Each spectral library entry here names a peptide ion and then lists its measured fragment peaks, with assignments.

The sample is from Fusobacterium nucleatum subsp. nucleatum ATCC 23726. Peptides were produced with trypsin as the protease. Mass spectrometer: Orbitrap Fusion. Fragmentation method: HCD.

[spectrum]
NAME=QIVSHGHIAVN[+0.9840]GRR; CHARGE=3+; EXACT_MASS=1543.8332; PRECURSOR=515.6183
MZ,Relative intensity,ion
963.52,4.6,y9-NH3
820.46,22.7,
815.40,5.5,
802.47,5.6,
768.45,5.8,
742.37,16.1,b7-NH3
721.39,43.3,
714.37,8.5,
703.41,7.3,
702.37,6.4,
700.37,11.8,
673.38,5.6,y6
656.35,9.1,y6-NH3
655.36,16.8,
652.35,24.2,y12 2+
643.35,16.9,y12-H2O 2+
632.38,5.9,
631.34,4.7,
613.34,4.4,
605.31,6.3,b6-NH3
603.32,27.8,y11 2+ 13C
602.82,20.1,y11 2+
602.34,4.6,y5
593.81,16.8,y11-H2O 2+
593.29,39.3,
585.31,13.2,y5-NH3
584.33,7.3,
575.28,7.4,
559.30,7.3,y10 2+
550.30,7.7,
519.29,6.1,
518.25,4.6,
509.95,10.1,precursor-NH3 3+
509.62,6.8,precursor-H2O 3+
504.25,10.7,
503.27,10.0,y4
499.29,22.2,
490.77,21.9,y9 2+
488.29,13.1,
486.24,6.7,y4-NH3
485.26,28.9,y4-H2O
481.77,6.1,
462.26,6.5,y8 2+
459.26,26.9,
440.25,6.8,
430.23,45.1,
412.22,6.2,
402.22,6.6,y11 3+
401.29,85.7,
391.19,4.3,
388.24,17.0,y3
379.21,5.1,int GHIA
376.15,5.8,
373.20,9.4,
371.69,6.8,
371.22,6.4,y3-NH3
371.19,10.8,b7-H2O 2+
357.69,5.8,
357.20,18.7,
342.20,6.8,
325.22,6.6,
323.21,4.5,b3-H2O
312.16,17.8,
308.17,7.0,int GHI
294.15,8.3,
288.20,13.3,
284.12,5.5,
271.18,45.0,
252.14,24.8,y4 2+
243.63,5.7,y4-NH3 2+
242.15,8.6,b2
229.12,27.7,
228.17,7.8,
225.10,8.6,
224.14,15.2,b2-H2O
223.16,4.4,
218.15,76.3,
214.16,36.0,a2
213.09,23.9,
204.13,4.9,
201.12,29.5,
200.14,11.2,
197.13,35.4,
197.10,5.6,
196.14,33.2,
196.06,4.3,
195.09,17.8,
194.62,31.8,y3 2+
185.17,7.2,
185.09,21.3,
183.11,5.0,
175.12,100.0,y1
173.46,7.3,
169.13,23.4,
167.09,5.5,
158.09,9.6,y1-NH3
156.11,7.3,
147.11,26.4,
136.08,6.1,
130.09,11.9,
Probability: 0.99

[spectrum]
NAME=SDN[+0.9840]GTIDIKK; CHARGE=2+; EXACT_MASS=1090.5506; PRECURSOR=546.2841
MZ,Relative intensity,ion
1004.53,6.3,y9
897.46,5.2,
889.50,66.5,y8
871.49,13.8,y8-H2O
857.47,16.0,
774.47,42.9,y7
761.41,6.8,
760.42,13.0,
756.46,7.5,y7-H2O
717.45,26.8,y6
711.37,4.9,
631.38,19.4,
616.40,33.1,y5
615.30,10.6,
597.29,9.7,
587.30,5.3,
528.32,25.3,
527.33,14.6,
518.29,6.1,
514.29,57.0,
503.32,50.2,y4
502.77,5.5,y9 2+
502.22,31.3,
500.28,9.9,
493.76,8.1,y9-H2O 2+
484.21,23.6,
482.27,12.0,
466.19,8.7,
458.15,5.9,b5-H2O
456.21,9.8,
445.25,19.1,y8 2+
440.14,7.4,
438.20,5.7,
436.25,19.1,y8-H2O 2+
429.24,38.2,
415.23,6.3,
389.25,6.1,
388.29,39.9,y3
387.74,15.1,y7 2+
387.19,16.6,int N[+0.9840]GTI
378.74,6.1,y7-H2O 2+
372.23,6.4,
371.23,10.3,
371.12,7.4,
369.18,15.9,
364.71,5.2,
358.21,8.6,
341.18,9.2,
330.17,18.7,int TID
323.17,8.7,
318.09,5.5,b3
308.71,5.2,y5 2+
301.16,5.1,
288.20,23.0,
287.14,18.1,
284.20,4.9,
275.21,60.4,y2
274.10,16.9,int N[+0.9840]GT
271.18,5.8,
269.13,9.2,
260.20,13.9,
258.18,5.6,y2-NH3
258.15,7.0,
257.20,11.5,y2-H2O
256.09,12.3,int N[+0.9840]GT-H2O
246.11,4.9,
245.13,32.4,
242.19,18.1,
235.11,7.7,
231.06,5.5,
229.12,7.5,
228.10,6.1,
227.10,13.0,
218.15,8.6,
215.14,8.6,
207.11,25.1,
203.07,65.8,b2
201.12,17.0,
199.11,12.7,
197.13,5.0,
187.14,9.1,
185.06,4.9,b2-H2O
175.12,51.1,
175.07,82.4,a2
173.46,5.6,
173.45,8.7,
173.13,7.3,
171.11,7.4,
159.11,8.2,
159.08,7.3,
158.09,12.9,
157.06,96.3,
147.11,53.1,y1
145.06,11.8,
136.08,33.7,
131.08,25.7,
130.09,27.8,y1-NH3
129.10,100.0,y1-H2O
115.05,21.0,
112.09,5.3,
Probability: 0.99

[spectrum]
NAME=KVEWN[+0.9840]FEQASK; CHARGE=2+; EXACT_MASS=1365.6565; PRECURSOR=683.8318
MZ,Relative intensity,ion
1140.54,7.5,
1139.51,11.3,y9
1138.52,5.6,
1121.50,5.2,y9-H2O
1061.58,15.3,
1054.54,7.0,
1041.50,9.7,
1010.46,11.3,y8
1009.47,5.0,
990.54,24.5,
953.49,7.5,
945.48,9.0,
910.45,11.0,
889.49,26.4,
882.93,10.5,
846.42,12.2,
832.47,12.2,
824.38,21.4,y7
795.43,6.4,
782.42,7.6,
777.39,5.5,
749.40,13.2,
747.35,13.4,
709.35,20.4,y6
700.34,7.9,
656.32,15.0,
596.32,9.8,
593.31,11.5,
584.28,24.5,
566.27,5.1,
562.29,11.5,y5
556.29,10.3,
543.28,7.9,
529.31,13.2,
523.17,5.0,
497.25,8.6,
485.22,13.5,
440.21,5.1,
433.24,13.3,y4
421.22,6.1,
416.22,10.7,y4-NH3
415.23,7.2,y4-H2O
408.14,7.0,
405.18,5.0,
392.15,5.0,
357.21,9.1,b3
346.14,5.2,
339.20,8.9,b3-H2O
334.19,12.7,
323.10,12.7,
322.15,5.3,
315.13,16.2,
305.18,15.3,y3
298.10,4.8,
275.21,6.8,
258.11,8.4,
251.10,5.5,
248.07,5.6,
244.09,36.4,
240.10,7.4,
237.14,6.8,
235.12,28.6,
235.11,5.1,
234.15,20.3,y2
229.12,39.5,
228.17,6.8,b2
228.13,8.7,
227.10,4.9,
227.07,5.9,
226.08,10.2,
216.13,5.3,y2-H2O
216.10,19.3,
215.14,20.3,
213.12,8.0,
211.14,7.5,b2-NH3
210.16,6.7,b2-H2O
207.12,6.4,
203.12,5.2,
201.12,29.3,
199.14,26.5,
199.07,5.5,
197.13,6.1,
195.11,6.3,
187.14,12.6,
183.15,18.1,
175.12,10.4,
173.45,6.5,
173.09,4.8,
171.15,70.5,
163.07,17.1,
159.09,7.4,imm(W)
157.13,7.5,
157.06,7.6,
147.11,21.5,y1
136.08,33.0,
133.04,13.2,
130.09,12.0,y1-NH3
129.10,100.0,y1-H2O
129.07,6.5,
120.08,11.2,imm(F)
Probability: 0.99